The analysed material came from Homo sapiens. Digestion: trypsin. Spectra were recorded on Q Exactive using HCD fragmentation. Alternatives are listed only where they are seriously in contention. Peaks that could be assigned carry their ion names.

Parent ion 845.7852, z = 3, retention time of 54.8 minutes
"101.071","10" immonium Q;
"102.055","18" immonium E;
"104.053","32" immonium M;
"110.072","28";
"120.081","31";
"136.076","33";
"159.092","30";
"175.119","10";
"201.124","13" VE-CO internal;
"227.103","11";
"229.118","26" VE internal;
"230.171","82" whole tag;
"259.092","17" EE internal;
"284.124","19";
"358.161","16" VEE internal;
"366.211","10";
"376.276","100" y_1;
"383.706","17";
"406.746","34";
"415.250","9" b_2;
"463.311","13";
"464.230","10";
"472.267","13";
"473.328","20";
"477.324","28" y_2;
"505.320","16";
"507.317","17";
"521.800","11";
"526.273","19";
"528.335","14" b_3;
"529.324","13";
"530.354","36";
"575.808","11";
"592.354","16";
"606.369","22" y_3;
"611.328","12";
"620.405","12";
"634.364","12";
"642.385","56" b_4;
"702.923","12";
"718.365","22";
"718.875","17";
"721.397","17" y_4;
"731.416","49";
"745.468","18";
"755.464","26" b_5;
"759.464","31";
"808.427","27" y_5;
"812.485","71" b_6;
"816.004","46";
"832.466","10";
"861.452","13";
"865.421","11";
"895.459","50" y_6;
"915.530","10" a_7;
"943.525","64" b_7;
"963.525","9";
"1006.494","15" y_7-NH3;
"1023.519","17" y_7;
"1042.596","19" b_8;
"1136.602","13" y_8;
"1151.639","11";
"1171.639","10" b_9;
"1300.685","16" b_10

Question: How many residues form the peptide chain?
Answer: Its length is 19 residues.

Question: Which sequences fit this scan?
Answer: (tmt)-NALNIGMVEEVLQSSDETK(tmt) 0.99

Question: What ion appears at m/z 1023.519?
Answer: m/z 1023.519 corresponds to y_7, i.e. the last 7 residues (QSSDETK), charge 1+.

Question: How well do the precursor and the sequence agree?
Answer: Error in ppm: +1.3 (calculated m/z 845.7841).